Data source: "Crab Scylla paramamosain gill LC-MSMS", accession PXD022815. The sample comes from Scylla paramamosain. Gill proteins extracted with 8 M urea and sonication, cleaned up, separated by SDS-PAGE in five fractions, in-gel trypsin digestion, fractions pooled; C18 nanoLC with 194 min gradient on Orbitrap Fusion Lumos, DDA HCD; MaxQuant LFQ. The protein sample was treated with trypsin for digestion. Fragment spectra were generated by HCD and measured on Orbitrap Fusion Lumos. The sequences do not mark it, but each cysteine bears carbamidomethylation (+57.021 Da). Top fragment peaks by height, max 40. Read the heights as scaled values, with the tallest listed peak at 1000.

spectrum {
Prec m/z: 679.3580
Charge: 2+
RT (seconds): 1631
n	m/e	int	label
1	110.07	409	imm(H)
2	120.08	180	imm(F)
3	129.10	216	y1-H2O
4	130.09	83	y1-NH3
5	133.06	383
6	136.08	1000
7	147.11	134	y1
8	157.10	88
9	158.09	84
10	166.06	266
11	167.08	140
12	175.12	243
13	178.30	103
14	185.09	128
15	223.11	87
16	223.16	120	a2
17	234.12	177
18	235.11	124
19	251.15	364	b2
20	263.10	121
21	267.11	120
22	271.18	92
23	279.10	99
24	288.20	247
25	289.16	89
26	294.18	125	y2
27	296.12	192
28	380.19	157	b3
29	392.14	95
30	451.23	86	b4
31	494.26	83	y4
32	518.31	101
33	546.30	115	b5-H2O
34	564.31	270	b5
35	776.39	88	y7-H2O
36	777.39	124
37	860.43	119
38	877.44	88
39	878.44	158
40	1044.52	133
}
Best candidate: IHEALNSVEAFK
P(correct): 99%
PTMs: none | Formula: C61H96N16O19 | Precursor mass error: -1.7 ppm | Intensity explained: 35% | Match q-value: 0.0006 | Protein match: maleylacetoacetate isomerase (O3P69_003691, A0AAW0UGG4) | Protein positions: 186-197 | Taxon: Scylla paramamosain | Precursor neutral mass: 1356.701 Da | Order not fixed by the main ion series: I1-H2, N6-V8, E9-A10